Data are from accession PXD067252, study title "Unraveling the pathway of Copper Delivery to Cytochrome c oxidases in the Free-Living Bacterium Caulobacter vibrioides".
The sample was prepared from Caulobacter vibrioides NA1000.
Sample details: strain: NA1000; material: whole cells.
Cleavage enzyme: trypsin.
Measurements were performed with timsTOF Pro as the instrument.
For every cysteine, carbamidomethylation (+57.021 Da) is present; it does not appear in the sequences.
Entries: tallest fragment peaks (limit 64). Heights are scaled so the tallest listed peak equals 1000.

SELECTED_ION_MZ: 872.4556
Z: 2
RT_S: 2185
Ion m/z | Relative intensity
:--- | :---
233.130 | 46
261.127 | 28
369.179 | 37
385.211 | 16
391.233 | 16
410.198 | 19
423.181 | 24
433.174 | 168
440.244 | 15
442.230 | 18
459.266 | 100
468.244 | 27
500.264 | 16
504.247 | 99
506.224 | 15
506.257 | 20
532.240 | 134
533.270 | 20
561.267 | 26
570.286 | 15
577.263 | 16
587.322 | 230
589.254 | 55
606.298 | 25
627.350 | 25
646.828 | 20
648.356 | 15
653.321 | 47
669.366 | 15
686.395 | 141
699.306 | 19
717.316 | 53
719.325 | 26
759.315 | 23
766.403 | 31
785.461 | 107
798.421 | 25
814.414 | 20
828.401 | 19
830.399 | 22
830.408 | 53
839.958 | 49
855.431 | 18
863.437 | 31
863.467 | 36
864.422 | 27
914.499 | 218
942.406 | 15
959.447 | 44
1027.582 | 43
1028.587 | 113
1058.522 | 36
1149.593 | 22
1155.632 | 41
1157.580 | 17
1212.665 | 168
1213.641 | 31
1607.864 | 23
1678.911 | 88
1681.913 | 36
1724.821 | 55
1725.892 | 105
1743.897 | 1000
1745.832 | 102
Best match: M[+15.9949]LGDVGQIEVVQANVR 0.99
PTMs: oxidation on M1
Theoretical neutral mass: 1742.8985 Da
Intensity explained: 72%
Cleavages seen: 10 of 15
Source protein: NADH-ubiquinone oxidoreductase subunit (CCNA_03718, A0A0H3CCA7)
Residues: 44-59
Residues whose order the peaks leave open: M1-L2, G3-D4, A13-R16
Explained peaks:
* 233.130 = a2
* 261.127 = b2
* 433.174 = b4
* 459.266 = y4
* 468.244 = b5-CH4SO
* 504.247 = a5
* 532.240 = b5
* 561.267 = a6
* 587.322 = y5
* 589.254 = b6
* 653.321 = b7-CH4SO
* 669.366 = y6-NH3
* 686.395 = y6
* 699.306 = b7-H2O
* 717.316 = b7
* 766.403 = b8-CH4SO
* 785.461 = y7
* 830.408 = b8
* 863.437 = prec-H2O^2
* 914.499 = y8
* 942.406 = b9-NH3
* 959.447 = b9
* 1027.582 = y9
* 1058.522 = b10
* 1155.632 = y10
* 1157.580 = b11
* 1212.665 = y11
* 1743.897 = prec